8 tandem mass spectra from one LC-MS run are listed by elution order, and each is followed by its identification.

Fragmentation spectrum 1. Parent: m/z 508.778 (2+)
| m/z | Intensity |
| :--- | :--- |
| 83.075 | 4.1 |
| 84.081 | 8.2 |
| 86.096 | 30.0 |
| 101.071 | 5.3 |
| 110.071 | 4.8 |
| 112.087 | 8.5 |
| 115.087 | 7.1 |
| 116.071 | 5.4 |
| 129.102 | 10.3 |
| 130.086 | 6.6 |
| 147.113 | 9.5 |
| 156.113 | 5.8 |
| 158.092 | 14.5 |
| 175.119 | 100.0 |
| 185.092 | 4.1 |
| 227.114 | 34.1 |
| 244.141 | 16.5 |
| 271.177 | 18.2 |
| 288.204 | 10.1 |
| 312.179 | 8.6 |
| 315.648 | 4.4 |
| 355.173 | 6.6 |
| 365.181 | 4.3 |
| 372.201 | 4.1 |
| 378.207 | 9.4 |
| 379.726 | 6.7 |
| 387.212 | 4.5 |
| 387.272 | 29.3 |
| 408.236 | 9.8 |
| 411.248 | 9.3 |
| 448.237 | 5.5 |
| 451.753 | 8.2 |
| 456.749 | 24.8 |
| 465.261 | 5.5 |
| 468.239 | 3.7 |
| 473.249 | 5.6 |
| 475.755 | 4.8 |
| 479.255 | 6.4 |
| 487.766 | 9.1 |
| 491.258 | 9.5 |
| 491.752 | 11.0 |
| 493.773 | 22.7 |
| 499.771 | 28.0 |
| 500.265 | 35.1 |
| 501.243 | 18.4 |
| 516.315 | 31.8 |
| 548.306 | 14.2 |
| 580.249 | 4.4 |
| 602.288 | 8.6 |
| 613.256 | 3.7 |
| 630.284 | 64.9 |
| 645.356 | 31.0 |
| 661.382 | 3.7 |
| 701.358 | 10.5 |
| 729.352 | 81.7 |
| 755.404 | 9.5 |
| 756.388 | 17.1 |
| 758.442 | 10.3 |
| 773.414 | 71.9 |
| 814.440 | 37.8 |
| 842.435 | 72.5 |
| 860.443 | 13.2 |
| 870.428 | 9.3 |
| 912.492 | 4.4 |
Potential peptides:
1. SRQEEVIR - 0.99
Cleavages seen: 7 of 7
Fragment assignments: y1+ 175.119; b6+ 729.352; b7+ 842.435; y6+ 773.414; b5+ 630.284; a7+ 814.440; precursor-NH3++ 500.265; b2-NH3+ 227.114; y4+ 516.315; y5+ 645.356; immonium L/I 86.096; y3+ 387.272; precursor-H2O++ 499.771; y7-NH3++ 456.749; b4+ 501.243; y2-NH3+ 271.177; y6-NH3+ 756.388; b2+ 244.141; y1-NH3+ 158.092; a6+ 701.358; y2+ 288.204; y6-H2O+ 755.404; y6-H2O++ 378.207; a5+ 602.288; immonium R-NH3 112.087; b3-NH3+ 355.173; a4+ 473.249; y7++ 465.261; immonium Q 101.071; y6++ 387.212; b5++ 315.648; y7-NH3+ 912.492; b6++ 365.181; b3+ 372.201; b5-NH3+ 613.256

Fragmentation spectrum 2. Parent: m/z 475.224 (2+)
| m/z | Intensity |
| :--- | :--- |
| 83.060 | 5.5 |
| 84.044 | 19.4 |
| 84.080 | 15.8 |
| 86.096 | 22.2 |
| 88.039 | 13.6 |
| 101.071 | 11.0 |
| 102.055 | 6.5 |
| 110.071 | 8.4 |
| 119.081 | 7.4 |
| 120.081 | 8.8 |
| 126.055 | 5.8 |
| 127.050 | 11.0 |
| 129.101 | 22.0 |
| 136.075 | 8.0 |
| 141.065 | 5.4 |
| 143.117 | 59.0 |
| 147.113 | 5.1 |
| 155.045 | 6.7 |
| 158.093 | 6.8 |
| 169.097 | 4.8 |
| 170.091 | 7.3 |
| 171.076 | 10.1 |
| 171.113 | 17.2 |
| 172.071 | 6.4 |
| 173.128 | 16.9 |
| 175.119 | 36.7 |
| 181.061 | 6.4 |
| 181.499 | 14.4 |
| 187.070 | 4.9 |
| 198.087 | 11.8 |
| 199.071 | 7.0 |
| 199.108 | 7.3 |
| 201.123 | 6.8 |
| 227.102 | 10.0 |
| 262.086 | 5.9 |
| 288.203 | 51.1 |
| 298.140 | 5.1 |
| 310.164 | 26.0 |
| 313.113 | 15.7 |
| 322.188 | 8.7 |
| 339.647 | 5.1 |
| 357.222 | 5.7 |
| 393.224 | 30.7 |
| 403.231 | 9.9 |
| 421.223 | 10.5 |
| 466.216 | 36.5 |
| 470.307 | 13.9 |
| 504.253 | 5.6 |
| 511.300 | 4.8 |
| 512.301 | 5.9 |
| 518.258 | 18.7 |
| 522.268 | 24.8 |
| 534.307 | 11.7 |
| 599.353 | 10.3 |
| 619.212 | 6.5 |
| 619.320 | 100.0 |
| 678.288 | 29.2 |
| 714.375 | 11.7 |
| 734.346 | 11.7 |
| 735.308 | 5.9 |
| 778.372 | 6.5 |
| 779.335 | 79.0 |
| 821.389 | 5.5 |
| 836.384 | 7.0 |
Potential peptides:
1. QSDPEAFR - 0.99
Cleavages seen: 6 of 7
Fragment assignments: y5+ 619.320; y1+ 175.119; precursor-H2O++ 466.216; y3+ 393.224; y5++ 310.164; y4+ 522.268; immonium E-H2O 84.044; b3-H2O+ 313.113; immonium D 88.039; b2-H2O+ 198.087; y6+ 734.346; a1+ 101.071; immonium F 120.081; y2+ 322.188; b2-NH3+ 199.071; y1-NH3+ 158.093; immonium E 102.055; y4-H2O+ 504.253; internal PEA 298.140
Probable second peptide in the scan: AVTC(cam)DDLR, 2+, precursor 475.22. Ions: b2+ 171.113; y2+ 288.203; y3+ 403.231; y4+ 518.258; y5+ 678.288; y6+ 779.335

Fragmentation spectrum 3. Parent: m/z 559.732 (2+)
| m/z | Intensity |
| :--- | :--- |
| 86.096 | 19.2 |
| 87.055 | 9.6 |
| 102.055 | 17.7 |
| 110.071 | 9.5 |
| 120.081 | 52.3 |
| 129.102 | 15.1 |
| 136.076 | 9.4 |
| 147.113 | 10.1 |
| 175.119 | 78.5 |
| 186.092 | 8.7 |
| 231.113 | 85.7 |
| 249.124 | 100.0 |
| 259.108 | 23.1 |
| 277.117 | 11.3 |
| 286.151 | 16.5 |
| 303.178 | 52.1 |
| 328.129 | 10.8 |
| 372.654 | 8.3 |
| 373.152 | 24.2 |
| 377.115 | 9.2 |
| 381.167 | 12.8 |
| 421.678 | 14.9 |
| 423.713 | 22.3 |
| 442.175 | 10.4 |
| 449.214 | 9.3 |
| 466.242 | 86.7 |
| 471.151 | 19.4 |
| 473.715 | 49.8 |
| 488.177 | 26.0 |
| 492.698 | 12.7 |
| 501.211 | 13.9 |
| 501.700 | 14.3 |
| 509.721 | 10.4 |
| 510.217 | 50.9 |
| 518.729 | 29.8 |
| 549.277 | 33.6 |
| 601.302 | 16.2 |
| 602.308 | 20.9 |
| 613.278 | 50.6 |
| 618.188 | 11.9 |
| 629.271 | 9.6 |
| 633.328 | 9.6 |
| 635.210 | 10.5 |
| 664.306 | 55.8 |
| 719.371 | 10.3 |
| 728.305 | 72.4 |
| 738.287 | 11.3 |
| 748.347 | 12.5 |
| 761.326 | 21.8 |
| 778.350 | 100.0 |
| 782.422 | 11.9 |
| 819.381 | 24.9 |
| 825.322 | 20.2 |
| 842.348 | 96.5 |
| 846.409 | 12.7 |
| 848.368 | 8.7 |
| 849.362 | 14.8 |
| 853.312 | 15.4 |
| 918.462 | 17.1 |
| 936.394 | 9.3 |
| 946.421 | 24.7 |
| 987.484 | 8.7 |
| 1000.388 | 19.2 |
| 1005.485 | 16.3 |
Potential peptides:
1. EFNDM(ox)YQR - 0.99
Cleavages seen: 6 of 7
Fragment assignments: a2+ 249.124; y6-CH4SO+ 778.350; y6+ 842.348; y3+ 466.242; y1+ 175.119; y5+ 728.305; y5-CH4SO+ 664.306; immonium F 120.081; y2+ 303.178; y4+ 613.278; y4-CH4SO+ 549.277; b4-H2O+ 488.177; b3-H2O+ 373.152; b2-H2O+ 259.108; y6-NH3+ 825.322; a1+ 102.055; y2-NH3+ 286.151; y6++ 421.678; b2+ 277.117; b5-H2O+ 635.210; immonium N 87.055; immonium Y 136.076; y3-NH3+ 449.214; internal NDM(ox) 377.115

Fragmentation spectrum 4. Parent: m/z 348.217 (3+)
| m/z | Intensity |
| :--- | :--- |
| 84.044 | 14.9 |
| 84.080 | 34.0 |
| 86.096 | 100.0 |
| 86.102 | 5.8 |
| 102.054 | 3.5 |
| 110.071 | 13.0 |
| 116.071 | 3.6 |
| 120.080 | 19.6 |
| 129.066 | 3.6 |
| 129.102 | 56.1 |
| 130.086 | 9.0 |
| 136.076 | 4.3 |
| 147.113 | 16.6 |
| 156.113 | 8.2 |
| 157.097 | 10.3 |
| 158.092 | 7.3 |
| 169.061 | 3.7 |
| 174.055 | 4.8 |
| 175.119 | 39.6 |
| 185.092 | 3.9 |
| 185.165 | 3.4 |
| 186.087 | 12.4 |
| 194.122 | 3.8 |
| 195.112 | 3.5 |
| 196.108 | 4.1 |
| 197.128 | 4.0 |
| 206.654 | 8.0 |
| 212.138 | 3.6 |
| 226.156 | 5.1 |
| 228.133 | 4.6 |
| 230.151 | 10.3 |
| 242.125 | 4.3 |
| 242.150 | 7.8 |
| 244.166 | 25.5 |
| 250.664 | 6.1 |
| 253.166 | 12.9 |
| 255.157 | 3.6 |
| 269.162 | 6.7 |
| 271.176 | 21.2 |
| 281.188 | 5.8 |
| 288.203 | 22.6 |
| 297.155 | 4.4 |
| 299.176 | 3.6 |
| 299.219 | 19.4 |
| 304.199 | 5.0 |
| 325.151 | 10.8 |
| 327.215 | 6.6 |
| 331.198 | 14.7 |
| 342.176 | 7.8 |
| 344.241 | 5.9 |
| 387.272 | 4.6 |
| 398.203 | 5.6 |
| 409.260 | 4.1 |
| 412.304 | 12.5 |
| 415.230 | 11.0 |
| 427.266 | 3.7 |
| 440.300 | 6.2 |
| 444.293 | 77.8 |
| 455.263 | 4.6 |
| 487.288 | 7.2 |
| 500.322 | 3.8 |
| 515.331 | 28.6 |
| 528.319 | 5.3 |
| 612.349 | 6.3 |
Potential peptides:
1. TKGQLAGVLR - 0.98
Cleavages seen: 7 of 9
Fragment assignments: immonium L/I 86.096; y4+ 444.293; internal GV-CO 129.102; y1+ 175.119; immonium K-NH3 84.080; y5+ 515.331; y2+ 288.203; y2-NH3+ 271.176; immonium Q-NH3 84.044; internal GQ 186.087; b4+ 415.230; b2+ 230.151; internal GV 157.097; internal QL 242.150; y1-NH3+ 158.092; b3-H2O+ 269.162; b4-NH3+ 398.203; b5+ 528.319; y3+ 387.272; internal AGV 228.133; a5+ 500.322; y4-NH3+ 427.266; internal AG 129.066; b2-H2O+ 212.138

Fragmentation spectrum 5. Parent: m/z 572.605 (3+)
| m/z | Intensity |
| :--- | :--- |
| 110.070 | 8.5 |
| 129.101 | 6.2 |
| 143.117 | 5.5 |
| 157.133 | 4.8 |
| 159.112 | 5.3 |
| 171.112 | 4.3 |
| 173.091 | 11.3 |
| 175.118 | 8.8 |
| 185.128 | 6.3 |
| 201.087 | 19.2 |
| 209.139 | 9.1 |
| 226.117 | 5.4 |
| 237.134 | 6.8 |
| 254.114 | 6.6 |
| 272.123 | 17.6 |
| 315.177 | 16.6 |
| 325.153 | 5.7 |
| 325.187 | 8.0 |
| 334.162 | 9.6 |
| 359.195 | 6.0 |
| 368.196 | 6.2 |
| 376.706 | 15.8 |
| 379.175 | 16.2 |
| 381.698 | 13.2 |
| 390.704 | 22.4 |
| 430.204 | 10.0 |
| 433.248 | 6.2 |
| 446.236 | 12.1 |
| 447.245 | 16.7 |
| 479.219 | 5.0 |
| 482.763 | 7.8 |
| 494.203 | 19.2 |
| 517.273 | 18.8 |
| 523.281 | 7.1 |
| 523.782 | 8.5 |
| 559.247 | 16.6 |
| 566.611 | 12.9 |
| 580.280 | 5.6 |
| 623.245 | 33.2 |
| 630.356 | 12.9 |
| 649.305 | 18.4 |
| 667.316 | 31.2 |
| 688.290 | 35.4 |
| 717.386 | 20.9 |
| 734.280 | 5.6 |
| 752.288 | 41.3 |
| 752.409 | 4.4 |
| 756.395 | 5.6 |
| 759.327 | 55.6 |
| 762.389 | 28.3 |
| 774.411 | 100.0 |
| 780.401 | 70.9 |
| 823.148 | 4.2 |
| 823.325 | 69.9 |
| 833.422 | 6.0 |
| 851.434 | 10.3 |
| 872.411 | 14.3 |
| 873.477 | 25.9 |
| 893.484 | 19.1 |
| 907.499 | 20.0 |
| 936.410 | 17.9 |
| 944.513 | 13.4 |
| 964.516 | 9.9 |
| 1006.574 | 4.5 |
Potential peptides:
1. KDHGAASILAEEDGM(ox)R - 0.99
Cleavages seen: 9 of 15
Fragment assignments: b8+ 780.401; y7+ 823.325; y7-CH4SO+ 759.327; y6+ 752.288; y6-CH4SO+ 688.290; y5+ 623.245; b7+ 667.316; b8-H2O+ 762.389; b8++ 390.704; y4+ 494.203; b9+ 893.484; b7-H2O+ 649.305; y8+ 936.410; b9++ 447.245; y5-CH4SO+ 559.247; y3-CH4SO+ 315.177; y3+ 379.175; y8-CH4SO+ 872.411; b8-H2O++ 381.698; y4-CH4SO+ 430.204; b10+ 964.516; b7++ 334.162; y1+ 175.118; immonium H 110.070; b10++ 482.763; internal LA 185.128; b7-H2O++ 325.153; b6+ 580.280; y6-H2O+ 734.280; b2-H2O+ 226.117; internal LA-CO 157.133; a8+ 752.409
Probable second peptide in the scan: EAAVGSLASSPR, 2+, precursor 572.80. Ions: b2+ 201.087; b3+ 272.123; y4+ 446.236; y5+ 517.273; y6+ 630.356; y7+ 717.386; y8+ 774.411; y9+ 873.477; y10+ 944.513

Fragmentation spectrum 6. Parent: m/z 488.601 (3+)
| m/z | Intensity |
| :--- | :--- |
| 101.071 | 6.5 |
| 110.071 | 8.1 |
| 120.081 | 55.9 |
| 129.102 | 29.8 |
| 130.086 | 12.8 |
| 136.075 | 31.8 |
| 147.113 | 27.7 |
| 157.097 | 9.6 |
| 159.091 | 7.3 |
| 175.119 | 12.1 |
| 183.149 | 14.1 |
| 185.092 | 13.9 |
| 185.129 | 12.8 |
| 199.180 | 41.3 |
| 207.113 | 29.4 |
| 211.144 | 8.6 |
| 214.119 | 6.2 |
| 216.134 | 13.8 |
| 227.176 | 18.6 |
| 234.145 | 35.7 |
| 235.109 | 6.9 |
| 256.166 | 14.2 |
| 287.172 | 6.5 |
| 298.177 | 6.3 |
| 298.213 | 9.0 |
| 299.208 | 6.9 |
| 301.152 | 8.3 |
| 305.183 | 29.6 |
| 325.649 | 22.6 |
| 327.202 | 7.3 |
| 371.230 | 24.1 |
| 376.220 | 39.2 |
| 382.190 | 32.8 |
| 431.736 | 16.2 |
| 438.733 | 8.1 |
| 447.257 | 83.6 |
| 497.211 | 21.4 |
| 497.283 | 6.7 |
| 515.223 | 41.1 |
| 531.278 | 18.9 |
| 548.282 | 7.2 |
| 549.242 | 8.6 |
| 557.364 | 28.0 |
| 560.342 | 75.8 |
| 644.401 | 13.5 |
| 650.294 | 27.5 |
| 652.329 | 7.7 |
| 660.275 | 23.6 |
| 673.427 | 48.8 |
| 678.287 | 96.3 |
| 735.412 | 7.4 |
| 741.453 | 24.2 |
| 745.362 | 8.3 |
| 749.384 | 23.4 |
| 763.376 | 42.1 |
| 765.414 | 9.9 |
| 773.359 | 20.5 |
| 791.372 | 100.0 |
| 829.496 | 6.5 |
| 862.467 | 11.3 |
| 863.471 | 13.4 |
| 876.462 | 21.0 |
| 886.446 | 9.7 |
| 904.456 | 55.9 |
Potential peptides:
1. ENRDYILLAAASK - 0.99
Cleavages seen: 9 of 12
Fragment assignments: b6+ 791.372; b5+ 678.287; y5+ 447.257; y6+ 560.342; b7+ 904.456; y7+ 673.427; a6+ 763.376; internal IL-CO 199.180; b4+ 515.223; y4+ 376.220; y2+ 234.145; immonium Y 136.075; y1-H2O+ 129.102; y3+ 305.183; y1+ 147.113; a5+ 650.294; b5-H2O+ 660.275; b4-H2O+ 497.211; a7+ 876.462; b6-H2O+ 773.359; internal IL 227.176; internal LAA 256.166; y2-H2O+ 216.134; y1-NH3+ 130.086; internal LA 185.129; b7-H2O+ 886.446; internal LLA 298.213; internal NRDY 549.242; internal AAAS 301.152; internal LAAA 327.202; internal RDYI 548.282; y3-H2O+ 287.172; internal AAA 214.119

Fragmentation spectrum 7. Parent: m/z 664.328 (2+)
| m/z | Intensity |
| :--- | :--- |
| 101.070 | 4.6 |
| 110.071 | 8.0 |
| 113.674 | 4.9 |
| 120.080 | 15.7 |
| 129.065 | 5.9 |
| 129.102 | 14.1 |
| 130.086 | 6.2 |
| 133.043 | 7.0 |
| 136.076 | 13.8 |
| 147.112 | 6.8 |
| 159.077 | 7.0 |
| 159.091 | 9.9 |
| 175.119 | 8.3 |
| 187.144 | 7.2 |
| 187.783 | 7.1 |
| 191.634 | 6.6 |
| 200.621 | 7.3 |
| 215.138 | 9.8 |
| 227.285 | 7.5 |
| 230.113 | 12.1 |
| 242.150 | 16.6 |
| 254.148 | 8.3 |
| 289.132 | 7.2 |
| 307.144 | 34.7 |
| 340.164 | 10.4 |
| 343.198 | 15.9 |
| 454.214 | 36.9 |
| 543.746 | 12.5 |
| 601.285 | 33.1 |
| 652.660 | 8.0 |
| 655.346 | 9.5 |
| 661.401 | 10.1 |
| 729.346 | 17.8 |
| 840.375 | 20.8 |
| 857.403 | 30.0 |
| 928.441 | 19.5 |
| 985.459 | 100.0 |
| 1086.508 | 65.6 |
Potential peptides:
1. AGLTGAQQFFC(cam)K - 0.99
Cleavages seen: 10 of 11
Fragment assignments: y8+ 985.459; y9+ 1086.508; y3+ 454.214; y2+ 307.144; y4+ 601.285; y6+ 857.403; y6-NH3+ 840.375; y7+ 928.441; y5+ 729.346; b3+ 242.150; b4+ 343.198; immonium F 120.080; y1-H2O+ 129.102; y9++ 543.746; internal TGA 230.113; internal LT 215.138; y2-H2O+ 289.132; internal LT-CO 187.144; internal TG 159.077; immonium C(cam) 133.043; y1+ 147.112; y1-NH3+ 130.086; b2+ 129.065; a2+ 101.070

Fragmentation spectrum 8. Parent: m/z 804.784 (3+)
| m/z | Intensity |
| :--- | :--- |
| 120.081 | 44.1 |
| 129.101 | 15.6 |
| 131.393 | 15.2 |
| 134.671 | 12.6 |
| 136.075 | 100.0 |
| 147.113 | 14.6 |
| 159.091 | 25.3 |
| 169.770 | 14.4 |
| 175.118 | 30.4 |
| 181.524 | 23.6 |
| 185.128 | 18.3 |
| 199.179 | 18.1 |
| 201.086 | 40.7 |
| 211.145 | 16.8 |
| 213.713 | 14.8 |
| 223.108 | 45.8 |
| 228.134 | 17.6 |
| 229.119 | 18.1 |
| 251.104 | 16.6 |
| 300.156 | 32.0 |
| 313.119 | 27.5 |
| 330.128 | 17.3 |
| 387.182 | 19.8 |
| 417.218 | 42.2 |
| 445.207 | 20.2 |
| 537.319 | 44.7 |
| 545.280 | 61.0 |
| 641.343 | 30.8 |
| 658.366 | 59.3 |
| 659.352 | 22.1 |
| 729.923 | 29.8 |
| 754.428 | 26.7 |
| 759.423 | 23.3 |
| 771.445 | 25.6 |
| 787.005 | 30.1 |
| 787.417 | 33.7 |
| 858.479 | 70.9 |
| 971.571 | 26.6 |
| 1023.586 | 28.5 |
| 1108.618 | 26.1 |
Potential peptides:
1. AEVVELLLAATTETLSLLQGANR - 0.99
Cleavages seen: 11 of 22
Fragment assignments: y8+ 858.479; y5+ 545.280; y6+ 658.366; y4+ 417.218; b2+ 201.086; b3+ 300.156; b6+ 641.343; y1+ 175.118; b7+ 754.428; y9+ 971.571; y7+ 771.445

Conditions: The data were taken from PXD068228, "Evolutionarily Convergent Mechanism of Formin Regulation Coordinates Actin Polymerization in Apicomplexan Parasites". The sample analysed here came from Toxoplasma gondii ME49. Recorded for this sample: strain: ME49; extract: in-gel tryptic digest. Proteolysis: trypsin. Measured on Orbitrap Eclipse.